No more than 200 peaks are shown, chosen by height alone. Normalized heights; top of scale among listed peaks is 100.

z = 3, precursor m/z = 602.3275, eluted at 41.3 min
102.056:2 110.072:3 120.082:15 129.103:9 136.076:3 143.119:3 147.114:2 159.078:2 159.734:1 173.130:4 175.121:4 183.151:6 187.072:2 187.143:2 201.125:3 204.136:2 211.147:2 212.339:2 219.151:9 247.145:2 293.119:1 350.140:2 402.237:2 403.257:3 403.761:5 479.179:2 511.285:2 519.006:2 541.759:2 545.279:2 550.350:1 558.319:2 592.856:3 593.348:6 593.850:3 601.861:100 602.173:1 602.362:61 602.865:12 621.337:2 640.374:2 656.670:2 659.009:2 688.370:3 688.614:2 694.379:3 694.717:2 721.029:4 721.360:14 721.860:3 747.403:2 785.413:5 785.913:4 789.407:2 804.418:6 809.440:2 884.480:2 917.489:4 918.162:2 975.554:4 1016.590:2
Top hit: SLMNVPFVIGSAELEAK
Confidence in the match: good
Other possibilities: none in contention
Modifications: none
Explained intensity: 14%
Backbone bonds with an ion: 7 of 16
Species: Acididesulfobacillus acetoxydans
Residues the ladder does not order: S1-L2, M3-V5, P6-F7, S11-A16
Fragment ions: F immonium at 120.082, y1-H2O at 129.103, y8 at 804.418, a2 at 173.130, y9 at 917.489, b2 at 201.125, b5 at 545.279, y1 at 147.114, y7 at 747.403, b7 at 789.407, E immonium at 102.056

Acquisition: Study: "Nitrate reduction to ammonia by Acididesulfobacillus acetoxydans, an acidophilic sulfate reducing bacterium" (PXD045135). Sampled organism(s): Acididesulfobacillus acetoxydans. Experimental condition: strain: DSM 29876; material: cells; medium: anoxic basal medium with glycerol and yeast extract; time: mid-exponential phase; treatment: sulfate as electron acceptor (20 mM sulfate). The peptides result from digestion with trypsin. The instrument in this experiment was Orbitrap Exploris 480; ions were fragmented by HCD.